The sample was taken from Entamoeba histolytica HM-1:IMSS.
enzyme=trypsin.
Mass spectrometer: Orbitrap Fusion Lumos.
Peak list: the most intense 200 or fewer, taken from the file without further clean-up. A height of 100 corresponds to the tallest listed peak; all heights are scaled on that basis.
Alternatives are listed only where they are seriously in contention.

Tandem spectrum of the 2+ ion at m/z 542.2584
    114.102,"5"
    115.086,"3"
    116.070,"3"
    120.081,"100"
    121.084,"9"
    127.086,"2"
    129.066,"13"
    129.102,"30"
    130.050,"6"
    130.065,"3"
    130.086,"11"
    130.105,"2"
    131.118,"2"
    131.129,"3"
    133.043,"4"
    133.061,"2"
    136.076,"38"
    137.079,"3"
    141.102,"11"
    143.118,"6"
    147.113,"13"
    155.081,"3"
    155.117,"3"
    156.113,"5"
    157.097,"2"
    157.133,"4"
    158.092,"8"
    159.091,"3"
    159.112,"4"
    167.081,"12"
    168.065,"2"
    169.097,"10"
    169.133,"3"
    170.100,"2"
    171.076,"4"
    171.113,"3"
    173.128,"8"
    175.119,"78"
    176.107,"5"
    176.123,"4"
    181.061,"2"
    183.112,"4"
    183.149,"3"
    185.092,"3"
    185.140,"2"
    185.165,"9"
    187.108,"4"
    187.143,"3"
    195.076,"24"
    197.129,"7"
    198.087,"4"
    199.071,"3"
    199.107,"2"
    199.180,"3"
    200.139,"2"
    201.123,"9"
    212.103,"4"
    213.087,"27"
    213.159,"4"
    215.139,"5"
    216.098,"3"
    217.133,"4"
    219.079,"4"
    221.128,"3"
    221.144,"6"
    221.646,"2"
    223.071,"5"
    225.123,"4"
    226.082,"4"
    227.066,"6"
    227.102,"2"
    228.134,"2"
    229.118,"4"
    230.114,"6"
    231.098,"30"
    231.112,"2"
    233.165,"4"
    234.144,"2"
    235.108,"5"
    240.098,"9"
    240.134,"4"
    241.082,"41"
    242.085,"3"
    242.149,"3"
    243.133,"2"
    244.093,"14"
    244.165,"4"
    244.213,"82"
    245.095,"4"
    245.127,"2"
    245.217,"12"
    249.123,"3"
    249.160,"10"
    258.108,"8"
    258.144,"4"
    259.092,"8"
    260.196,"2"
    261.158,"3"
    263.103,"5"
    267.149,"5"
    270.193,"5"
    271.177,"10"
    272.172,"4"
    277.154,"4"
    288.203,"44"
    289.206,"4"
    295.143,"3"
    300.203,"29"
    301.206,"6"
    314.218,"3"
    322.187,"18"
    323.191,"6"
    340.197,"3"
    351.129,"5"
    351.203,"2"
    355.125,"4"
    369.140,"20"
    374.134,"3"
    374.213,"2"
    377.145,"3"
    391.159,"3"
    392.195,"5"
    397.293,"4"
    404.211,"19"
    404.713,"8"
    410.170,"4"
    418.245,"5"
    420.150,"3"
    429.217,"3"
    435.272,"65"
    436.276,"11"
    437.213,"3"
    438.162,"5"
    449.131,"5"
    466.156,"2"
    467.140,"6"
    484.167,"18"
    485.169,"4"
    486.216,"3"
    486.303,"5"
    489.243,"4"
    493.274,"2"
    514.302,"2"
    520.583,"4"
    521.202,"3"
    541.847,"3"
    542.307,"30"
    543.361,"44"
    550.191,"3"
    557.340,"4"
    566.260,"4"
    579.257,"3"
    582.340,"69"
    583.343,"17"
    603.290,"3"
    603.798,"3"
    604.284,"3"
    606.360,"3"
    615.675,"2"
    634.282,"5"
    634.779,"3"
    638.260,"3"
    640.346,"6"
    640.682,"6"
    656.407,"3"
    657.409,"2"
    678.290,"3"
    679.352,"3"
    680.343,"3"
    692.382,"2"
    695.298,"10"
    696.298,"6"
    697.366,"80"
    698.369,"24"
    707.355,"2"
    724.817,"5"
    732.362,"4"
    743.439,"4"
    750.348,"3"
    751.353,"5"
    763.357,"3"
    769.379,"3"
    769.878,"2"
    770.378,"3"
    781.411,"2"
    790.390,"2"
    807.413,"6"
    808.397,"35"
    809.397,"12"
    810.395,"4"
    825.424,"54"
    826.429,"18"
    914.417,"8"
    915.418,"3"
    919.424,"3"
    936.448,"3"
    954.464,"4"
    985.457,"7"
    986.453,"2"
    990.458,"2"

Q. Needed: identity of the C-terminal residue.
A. R (arginine).

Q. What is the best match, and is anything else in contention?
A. EEQDFFLR [very high, 99%]

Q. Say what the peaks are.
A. Imm-F at 120.081 | Imm-F isotope at 121.084 | y(1)-NH3 at 158.092 | y(1) at 175.119 | y(1) isotope at 176.123 | internal QD-CO at 216.098 | internal EQ-CO at 230.114 | a(2) at 231.098 | internal FL-CO at 233.165 | internal DF-CO at 235.108 | internal EQ-H2O at 240.098 | b(2)-H2O at 241.082 | b(2)-H2O isotope at 242.085 | internal QD at 244.093 | internal QD isotope at 245.095 | internal EQ at 258.108 | b(2) at 259.092 | internal FL at 261.158 | internal DF at 263.103 | internal FF-CO at 267.149 | y(2)-H2O at 270.193 | y(2)-NH3 at 271.177 | y(2) at 288.203 | y(2) isotope at 289.206 | internal FF at 295.143 | b(3)-H2O at 369.140 | internal QDF at 391.159 | y(6)-H2O++ at 404.211 | y(6)-H2O++ isotope at 404.713 | internal DFF at 410.170 | y(3)-NH3 at 418.245 | y(3) at 435.272 | y(3) isotope at 436.276 | b(4)-H2O at 484.167 | b(4)-H2O isotope at 485.169 | y(4) at 582.340 | y(4) isotope at 583.343 | y(5)-H2O at 679.352 | y(5)-NH3 at 680.343 | y(5) at 697.366 | y(5) isotope at 698.369 | y(6)-H2O at 807.413 | y(6)-NH3 at 808.397 | y(6)-NH3 isotope at 809.397 | y(6)-NH3 2nd isotope at 810.395 | y(6) at 825.424 | y(6) isotope at 826.429 | y(7)-H2O at 936.448 | y(7) at 954.464

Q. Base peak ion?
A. m/z 120.081 = Imm-F; the immonium ion of phenylalanine.